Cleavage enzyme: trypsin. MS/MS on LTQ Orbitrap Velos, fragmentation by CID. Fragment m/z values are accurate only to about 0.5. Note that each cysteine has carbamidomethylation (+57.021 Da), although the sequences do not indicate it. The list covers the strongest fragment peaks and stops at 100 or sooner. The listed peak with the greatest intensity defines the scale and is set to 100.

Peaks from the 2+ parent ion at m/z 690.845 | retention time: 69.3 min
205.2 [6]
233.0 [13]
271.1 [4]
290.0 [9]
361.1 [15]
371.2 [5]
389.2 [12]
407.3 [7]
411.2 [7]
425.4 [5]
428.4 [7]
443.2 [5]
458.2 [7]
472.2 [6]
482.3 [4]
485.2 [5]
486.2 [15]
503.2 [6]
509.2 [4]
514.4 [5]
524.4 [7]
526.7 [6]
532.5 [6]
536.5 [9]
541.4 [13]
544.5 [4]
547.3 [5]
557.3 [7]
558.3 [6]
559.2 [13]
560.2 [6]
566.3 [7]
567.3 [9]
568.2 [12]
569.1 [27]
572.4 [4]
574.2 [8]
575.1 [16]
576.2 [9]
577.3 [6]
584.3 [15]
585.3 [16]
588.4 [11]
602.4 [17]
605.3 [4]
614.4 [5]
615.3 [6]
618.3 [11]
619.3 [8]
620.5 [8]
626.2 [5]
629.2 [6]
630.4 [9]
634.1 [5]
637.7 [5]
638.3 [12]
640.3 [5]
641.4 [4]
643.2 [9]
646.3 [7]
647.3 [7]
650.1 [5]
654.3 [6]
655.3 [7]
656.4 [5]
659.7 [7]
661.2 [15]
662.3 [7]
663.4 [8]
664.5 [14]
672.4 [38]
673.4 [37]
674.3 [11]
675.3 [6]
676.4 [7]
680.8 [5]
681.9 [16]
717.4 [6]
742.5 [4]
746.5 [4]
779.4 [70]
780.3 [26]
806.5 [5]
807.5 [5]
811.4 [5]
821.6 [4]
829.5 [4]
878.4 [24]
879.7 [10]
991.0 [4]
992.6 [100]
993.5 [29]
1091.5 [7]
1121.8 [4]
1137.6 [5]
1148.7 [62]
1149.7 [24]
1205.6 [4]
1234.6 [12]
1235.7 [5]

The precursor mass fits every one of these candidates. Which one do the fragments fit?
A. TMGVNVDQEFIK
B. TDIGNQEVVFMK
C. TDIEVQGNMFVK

A (TMGVNVDQEFIK). b and y ions matched: 18 for A, 6 for B and 6 for C.

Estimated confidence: 99%
Peak labels:
992.6,y8
779.4,y6
1148.7,y10
993.5,y8 isotope
780.3,y6 isotope
1149.7,y10 isotope
878.4,y7
602.4,b6
681.9,parent-H2O++
585.3,b6-NH3
575.1,y10++
584.3,b6-H2O
361.1,a4
486.2,b5-NH3
664.5,y5
233.0,b2
1234.6,b11
389.2,b4
290.0,b3
407.3,y3
1091.5,y9
717.4,b7
205.2,a2
485.2,b5-H2O
1235.7,b11 isotope
371.2,b4-H2O